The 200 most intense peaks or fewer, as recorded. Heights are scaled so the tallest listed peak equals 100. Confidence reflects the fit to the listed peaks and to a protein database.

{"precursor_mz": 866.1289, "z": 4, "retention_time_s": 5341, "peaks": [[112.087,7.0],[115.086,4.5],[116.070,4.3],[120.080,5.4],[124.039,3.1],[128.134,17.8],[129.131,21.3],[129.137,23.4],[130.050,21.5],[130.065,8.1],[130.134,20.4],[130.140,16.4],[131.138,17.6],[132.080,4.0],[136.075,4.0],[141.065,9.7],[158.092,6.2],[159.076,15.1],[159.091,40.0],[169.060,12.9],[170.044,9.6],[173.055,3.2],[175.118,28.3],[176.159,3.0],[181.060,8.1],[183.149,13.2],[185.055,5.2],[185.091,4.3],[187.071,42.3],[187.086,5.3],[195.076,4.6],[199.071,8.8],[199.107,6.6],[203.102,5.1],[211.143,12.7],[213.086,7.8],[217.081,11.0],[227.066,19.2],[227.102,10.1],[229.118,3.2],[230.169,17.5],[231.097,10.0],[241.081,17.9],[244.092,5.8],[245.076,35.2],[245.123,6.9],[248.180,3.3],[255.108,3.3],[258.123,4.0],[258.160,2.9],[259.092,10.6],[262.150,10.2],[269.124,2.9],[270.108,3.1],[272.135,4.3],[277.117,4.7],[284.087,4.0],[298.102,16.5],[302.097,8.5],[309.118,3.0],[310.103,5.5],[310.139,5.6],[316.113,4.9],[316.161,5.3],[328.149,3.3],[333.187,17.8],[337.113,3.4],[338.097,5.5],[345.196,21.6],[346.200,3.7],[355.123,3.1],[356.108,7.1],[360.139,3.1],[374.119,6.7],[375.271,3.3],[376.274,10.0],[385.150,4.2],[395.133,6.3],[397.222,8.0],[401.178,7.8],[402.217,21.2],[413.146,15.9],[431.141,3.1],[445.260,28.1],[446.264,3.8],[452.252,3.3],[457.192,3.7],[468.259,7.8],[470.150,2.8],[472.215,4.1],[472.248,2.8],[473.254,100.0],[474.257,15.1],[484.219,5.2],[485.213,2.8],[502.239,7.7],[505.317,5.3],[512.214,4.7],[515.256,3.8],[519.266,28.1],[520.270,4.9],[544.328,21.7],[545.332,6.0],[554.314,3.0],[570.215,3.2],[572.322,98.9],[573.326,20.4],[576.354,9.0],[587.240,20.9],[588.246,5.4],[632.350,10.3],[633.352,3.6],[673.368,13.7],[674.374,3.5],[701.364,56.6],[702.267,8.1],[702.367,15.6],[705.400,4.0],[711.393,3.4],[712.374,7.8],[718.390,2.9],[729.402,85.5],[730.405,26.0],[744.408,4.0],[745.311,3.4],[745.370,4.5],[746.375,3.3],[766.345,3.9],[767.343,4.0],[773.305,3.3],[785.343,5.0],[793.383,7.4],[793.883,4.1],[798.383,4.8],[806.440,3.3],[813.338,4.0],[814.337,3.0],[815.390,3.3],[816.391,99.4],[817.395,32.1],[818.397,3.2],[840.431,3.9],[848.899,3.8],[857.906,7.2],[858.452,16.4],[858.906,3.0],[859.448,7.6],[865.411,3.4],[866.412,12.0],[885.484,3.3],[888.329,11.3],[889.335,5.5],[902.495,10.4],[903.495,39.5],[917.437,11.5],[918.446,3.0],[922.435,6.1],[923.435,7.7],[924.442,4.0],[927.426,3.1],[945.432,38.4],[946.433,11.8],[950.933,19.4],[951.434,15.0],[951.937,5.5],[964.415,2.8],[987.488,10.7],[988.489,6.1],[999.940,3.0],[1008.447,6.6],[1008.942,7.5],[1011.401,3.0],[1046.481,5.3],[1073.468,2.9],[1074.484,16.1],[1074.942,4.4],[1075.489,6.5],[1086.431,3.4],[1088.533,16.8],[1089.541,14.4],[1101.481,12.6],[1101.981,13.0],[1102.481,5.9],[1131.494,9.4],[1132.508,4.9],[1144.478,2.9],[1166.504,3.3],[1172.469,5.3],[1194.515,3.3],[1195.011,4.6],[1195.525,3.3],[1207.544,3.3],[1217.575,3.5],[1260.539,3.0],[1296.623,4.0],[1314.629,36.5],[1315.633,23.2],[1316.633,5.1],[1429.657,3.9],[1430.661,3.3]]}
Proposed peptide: (+229.16)-DGAVEDEEGEGEDGEERDPETEEPLWASR [99%]
Modifications: a TMT 6/10/11-plex tag on the N-terminus
Molecular formula: C139[13C]4H214N37[15N]O62
Monoisotopic mass: 3460.4865 Da
Intensity explained: 79%
Source protein: Inner nuclear membrane protein Man1 (LEMD3, Q9Y2U8)
Location: 214-242
Observed mass: 3460.486 Da
Stretches of unproven order: G11-E12, G14-E15
Peak assignments: 112.087 -> imm(R-NH3) | 128.134 -> reporter ion | 129.131 -> reporter ion | 129.137 -> reporter ion | 130.134 -> reporter ion | 130.140 -> reporter ion | 131.138 -> reporter ion | 141.065 -> int AS-H2O | 158.092 -> y1-NH3 | 159.076 -> int AS | 159.091 -> imm(W) | 169.060 -> int EG-H2O | 173.055 -> int DG | 175.118 -> y1 | 183.149 -> int PL-CO | 185.091 -> int DP-CO | 187.071 -> int EG | 199.107 -> int PE-CO | 203.102 -> int ET-CO | 211.143 -> int PL | 213.086 -> int DP | 217.081 -> int ED-CO | 227.066 -> int ED-H2O | 227.102 -> int PE | 229.118 -> int VE | 230.169 -> cleaved tag | 231.097 -> int ET | 241.081 -> int EE-H2O | 244.092 -> int GEG | 245.076 -> int ED | 245.123 -> y2-NH3 | 258.123 -> int WA | 259.092 -> int EE | 262.150 -> y2 | 272.135 -> int RD | 284.087 -> int GED-H2O | 298.102 -> int EEG-H2O | 302.097 -> int GED | 310.139 -> int PET-H2O | 316.113 -> int EEG | 316.161 -> y3-NH3 | 328.149 -> int PET | 333.187 -> y3 | 345.196 -> b1 | 346.200 -> b1 iso1 | 356.108 -> int EDE-H2O | 360.139 -> int ETE | 374.119 -> int EDE | 397.222 -> int PLW | 401.178 -> int ERD | 402.217 -> b2 | 431.141 -> int DEEG | 445.260 -> a3 | 446.264 -> a3 iso1 | 457.192 -> int PETE | 468.259 -> int PLWA | 472.215 -> int GEER | 473.254 -> b3 | 474.257 -> b3 iso1 | 502.239 -> y4-NH3 | 519.266 -> y4 | 520.270 -> y4 iso1 | 544.328 -> a4 | 545.332 -> a4 iso1 | 554.314 -> b4-H2O | 572.322 -> b4 | 573.326 -> b4 iso1 | 632.350 -> y5 | 633.352 -> y5 iso1 | 673.368 -> a5 | 674.374 -> a5 iso1 | 701.364 -> b5 | 702.367 -> b5 iso1 | 711.393 -> y6-H2O | 712.374 -> y6-NH3 | 729.402 -> y6 | 730.405 -> y6 iso1 | 793.383 -> y13++ | 793.883 -> y13++ iso1 | 798.383 -> b6-H2O | 816.391 -> b6 | 817.395 -> b6 iso1 | 818.397 -> b6 iso2 | 840.431 -> y7-H2O | 848.899 -> y14-H2O++ | 857.906 -> y14++ | 858.452 -> y7 | 859.448 -> y7 iso1 | 917.437 -> a7 | 918.446 -> a7 iso1 | 927.426 -> b7-H2O | 945.432 -> b7 | 946.433 -> b7 iso1 | 950.933 -> y16++ | 951.434 -> y16++ iso1 | 951.937 -> y16++ iso2 | 987.488 -> y8 | 988.489 -> y8 iso1 | 999.940 -> y17-NH3++ | 1008.447 -> y17++ | 1008.942 -> y17++ iso1 | 1046.481 -> a8 | 1074.484 -> b8 | 1075.489 -> b8 iso1 | 1088.533 -> y9 | 1089.541 -> y9 iso1 | 1101.481 -> y19++ | 1101.981 -> y19++ iso1 | 1102.481 -> y19++ iso2 | 1131.494 -> b9 | 1194.515 -> y21++ | 1195.011 -> y21++ iso1 | 1217.575 -> y10 | 1260.539 -> b10 | 1296.623 -> y11-H2O | 1314.629 -> y11 | 1315.633 -> y11 iso1 | 1316.633 -> y11 iso2 | 1429.657 -> y12 | 1430.661 -> y12 iso1

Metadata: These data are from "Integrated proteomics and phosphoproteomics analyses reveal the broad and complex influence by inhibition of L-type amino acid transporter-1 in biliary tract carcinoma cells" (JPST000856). This sample is of Homo sapiens origin. Four biliary tract cancer cell lines were treated with the LAT1-specific inhibitor JPH203 to examine changes in protein expression and phosphorylation signalling. Treated and control samples of each cell line were labelled with tandem mass tags and analysed as whole proteome and as IMAC-enriched phosphoproteome, each labelled set split into several fractions. Sample conditions: strain: KKU-213; material: biliary tract cancer cells; extract: whole proteome. Digestion of the proteins employed trypsin. The mass spectrometer used for acquisition was Q Exactive.